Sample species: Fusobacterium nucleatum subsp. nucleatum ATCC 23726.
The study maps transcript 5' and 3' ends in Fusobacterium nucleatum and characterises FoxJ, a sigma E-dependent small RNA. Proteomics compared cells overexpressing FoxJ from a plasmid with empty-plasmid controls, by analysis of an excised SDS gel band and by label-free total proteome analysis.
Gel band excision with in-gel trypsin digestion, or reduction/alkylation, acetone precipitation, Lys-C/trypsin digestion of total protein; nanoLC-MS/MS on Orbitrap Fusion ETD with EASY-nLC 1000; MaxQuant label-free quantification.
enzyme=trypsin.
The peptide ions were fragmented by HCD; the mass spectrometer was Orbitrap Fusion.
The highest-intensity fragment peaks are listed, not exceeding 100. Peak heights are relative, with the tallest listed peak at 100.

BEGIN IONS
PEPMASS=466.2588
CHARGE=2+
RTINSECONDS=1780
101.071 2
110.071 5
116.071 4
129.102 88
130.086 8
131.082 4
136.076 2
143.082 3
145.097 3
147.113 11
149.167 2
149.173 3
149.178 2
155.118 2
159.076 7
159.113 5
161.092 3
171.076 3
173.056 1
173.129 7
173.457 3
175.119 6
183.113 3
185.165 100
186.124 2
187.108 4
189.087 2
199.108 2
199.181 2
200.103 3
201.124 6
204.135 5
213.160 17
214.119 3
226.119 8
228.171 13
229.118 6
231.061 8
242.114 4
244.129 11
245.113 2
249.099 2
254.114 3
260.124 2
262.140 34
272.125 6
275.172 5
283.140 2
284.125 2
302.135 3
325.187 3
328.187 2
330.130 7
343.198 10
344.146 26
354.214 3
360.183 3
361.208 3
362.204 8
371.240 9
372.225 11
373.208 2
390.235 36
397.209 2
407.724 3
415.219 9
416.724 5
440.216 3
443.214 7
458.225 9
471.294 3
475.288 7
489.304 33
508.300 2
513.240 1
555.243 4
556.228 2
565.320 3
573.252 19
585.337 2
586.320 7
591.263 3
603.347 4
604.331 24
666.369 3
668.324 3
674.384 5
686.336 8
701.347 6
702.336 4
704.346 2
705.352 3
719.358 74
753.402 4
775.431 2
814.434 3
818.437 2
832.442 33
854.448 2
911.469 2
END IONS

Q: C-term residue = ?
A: K, lysine.

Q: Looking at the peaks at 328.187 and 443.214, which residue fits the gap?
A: Difference 115.027, in line with aspartate (D) (residue mass 115.027).

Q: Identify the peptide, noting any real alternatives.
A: VLDDVKDK [99%]

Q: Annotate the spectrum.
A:
y1 147.11
y2 262.14
y3 390.24
y4 489.30
y5 604.33
y6 719.36
y6++ 360.18
y7 832.44
y7++ 416.72
b2 213.16
b3 328.19
b4 443.21
y1-H2O 129.10
y1-NH3 130.09
y2-H2O 244.13
y2-NH3 245.11
y3-H2O 372.23
y3-NH3 373.21
y4-H2O 471.29
y5-H2O 586.32
y6-H2O 701.35
y6-NH3 702.34
y7-H2O 814.43
a2 185.17
a4 415.22
internal-LD-CO 201.12
internal-VK 228.17
internal-LD 229.12
internal-DD 231.06
internal-DDV 330.13
internal-DVK 343.20
internal-LDD 344.15
internal-DDVK 458.23

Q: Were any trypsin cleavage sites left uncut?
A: 1 skipped, after K6.

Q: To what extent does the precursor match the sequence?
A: The theoretical m/z is 466.2584, which gives an error of +0.9 ppm.

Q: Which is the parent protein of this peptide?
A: Putative UDP-3-O-[3-hydroxymyristoyl] glucosamine N-acyltransferase (lpxD2, D5RFG9), residues 280 to 287.

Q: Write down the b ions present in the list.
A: b2, b3 and b4.